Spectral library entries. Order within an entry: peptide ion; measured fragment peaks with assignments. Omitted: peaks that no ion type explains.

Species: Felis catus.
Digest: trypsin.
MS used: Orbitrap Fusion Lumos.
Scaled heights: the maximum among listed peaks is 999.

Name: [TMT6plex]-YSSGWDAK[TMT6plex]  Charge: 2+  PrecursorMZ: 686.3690
230.169 999 intact tag
365.237 179 a1
376.274 323 y1
393.232 275 b1
447.311 839 y2
452.268 54 a2
480.263 195 b2
562.337 191 y3
567.295 113 b3
624.316 135 b4
677.360 159 prec-H2O 2+
748.418 67 y4
782.401 140 a5
805.437 127 y5
810.394 133 b5
892.469 151 y6
925.421 740 b6
979.501 319 y7
996.454 80 b7
Chance of being right: 99%

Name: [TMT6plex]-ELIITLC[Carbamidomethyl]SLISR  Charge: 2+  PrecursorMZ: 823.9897
133.043 67 C(cam) immonium
158.092 51 y1-NH3
175.118 295 y1
230.169 999 intact tag
245.123 84 y2-NH3
262.150 59 y2
331.217 203 a1
359.212 583 b1
444.301 93 a2
472.296 504 b2
557.382 59 a3
575.348 84 y5
585.379 284 b3
698.463 239 b4
781.497 131 b5-H2O
799.511 126 b5
848.461 111 y7
912.592 71 b6
949.508 145 y8
950.516 165 y8 isotope
1062.594 225 y9
1159.658 78 b8
1160.663 78 b8 isotope
1175.676 163 y10
Chance of being right: 99%